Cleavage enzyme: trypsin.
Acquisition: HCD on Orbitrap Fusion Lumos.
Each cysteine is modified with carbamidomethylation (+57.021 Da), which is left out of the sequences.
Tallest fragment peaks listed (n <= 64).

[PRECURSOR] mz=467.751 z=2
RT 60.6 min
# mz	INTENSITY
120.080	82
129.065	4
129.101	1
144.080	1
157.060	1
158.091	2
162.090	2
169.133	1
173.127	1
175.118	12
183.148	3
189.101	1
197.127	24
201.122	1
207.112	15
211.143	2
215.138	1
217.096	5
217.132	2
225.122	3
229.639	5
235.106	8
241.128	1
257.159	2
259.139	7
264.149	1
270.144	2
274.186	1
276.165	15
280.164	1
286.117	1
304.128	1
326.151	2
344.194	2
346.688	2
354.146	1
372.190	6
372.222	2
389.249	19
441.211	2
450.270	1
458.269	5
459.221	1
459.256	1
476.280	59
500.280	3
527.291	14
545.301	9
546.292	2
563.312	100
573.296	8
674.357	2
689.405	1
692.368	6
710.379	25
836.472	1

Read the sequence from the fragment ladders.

With a charge of 2+, the precursor at m/z 467.751 amounts to 933.487 Da as a neutral molecule.

With water plus a proton (19.018) as the starting point, the y ladder from the C-terminus reads:
y1 175.118: +156.100 = R
y2 276.165: +101.047 = T
y3 389.249: +113.084 = L/I
y4 476.280: +87.031 = S
y5 563.312: +87.032 = S
y6 710.379: +147.067 = F
Last y -> MH+ (whole peptide): 224.12 = a gap (residues unknown)

The b series is read from the N-terminus and starts from a proton (1.007):
b ion 225.122: +224.115 = a gap (residues unknown)
b ion 372.190: +147.068 = F
b ion 459.221: +87.031 = S

Result: [224.115]FSSLTR, incomplete where a mass is shown. L is written for L/I.

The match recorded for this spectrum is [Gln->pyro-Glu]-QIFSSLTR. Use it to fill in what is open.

- [Gln->pyro-Glu]-QI: calculated 224.116, observed 224.115
The whole peptide comes to 933.492 Da, against 933.487 measured.

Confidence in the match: firm
Explained peaks: 120.080: immonium F, 158.091: y1-NH3, 173.127: int. SL-CO, 175.118: y1, 197.127: a2, 201.122: int. SL, 207.112: b2-H2O, 215.138: int. LT, 217.096: int. FS-H2O, 225.122: b2, 229.639: y4-H2O^2, 235.106: int. FS, 259.139: y2-NH3, 276.165: y2, 344.194: a3, 346.688: y6-H2O^2, 372.190: b3, 372.222: y3-NH3, 389.249: y3, 441.211: b4-H2O, 458.269: y4-H2O, 459.221: b4, 459.256: y4-NH3, 476.280: y4, 545.301: y5-H2O, 563.312: y5, 692.368: y6-H2O, 710.379: y6